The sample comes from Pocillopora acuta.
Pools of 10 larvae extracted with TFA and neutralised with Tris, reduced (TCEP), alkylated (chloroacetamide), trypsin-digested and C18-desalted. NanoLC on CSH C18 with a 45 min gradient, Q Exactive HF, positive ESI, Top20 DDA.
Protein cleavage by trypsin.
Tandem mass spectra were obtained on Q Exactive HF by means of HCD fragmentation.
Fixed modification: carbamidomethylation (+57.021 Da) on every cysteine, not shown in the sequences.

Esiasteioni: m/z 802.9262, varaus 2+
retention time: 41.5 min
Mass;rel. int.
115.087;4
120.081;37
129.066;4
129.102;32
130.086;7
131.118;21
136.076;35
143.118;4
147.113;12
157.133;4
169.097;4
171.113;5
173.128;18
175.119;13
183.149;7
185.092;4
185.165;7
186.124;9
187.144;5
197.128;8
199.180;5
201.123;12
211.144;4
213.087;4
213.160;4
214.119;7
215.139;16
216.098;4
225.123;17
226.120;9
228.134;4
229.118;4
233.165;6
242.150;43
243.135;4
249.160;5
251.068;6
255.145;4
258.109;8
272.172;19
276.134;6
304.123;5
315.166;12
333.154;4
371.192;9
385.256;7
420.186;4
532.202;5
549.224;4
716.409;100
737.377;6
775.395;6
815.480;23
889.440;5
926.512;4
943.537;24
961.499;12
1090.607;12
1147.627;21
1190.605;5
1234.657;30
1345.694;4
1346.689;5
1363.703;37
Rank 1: LQESGFQVPSFLPR
Assignment confidence: confident, 99%
Calculated monoisotopic mass: 1603.8358 Da
Error: +1.2 ppm
Backbone bonds with an ion: 10 of 13
Neutral mass: 1603.838 Da
Labelled peaks: y6 716.409, b2 242.150, immonium F 120.081, y12 1363.703, y11 1234.657, y8 943.537, y7 815.480, y10 1147.627, y2 272.172, b2-NH3 225.123, y1 175.119, y9 1090.607, b3 371.192, internal VP 197.128, internal QE 258.109, y3 385.256, internal LP-CO 183.149, internal FQ 276.134, y13-H2O(2+) 737.377, y12-H2O 13C 1346.689, b8 889.440, internal LP 211.144, y12-H2O 1345.694, y8-NH3 926.512, y2-NH3 255.145, internal SGFQ 420.186, internal PS 185.092, internal QV 228.134, internal GFQ 333.154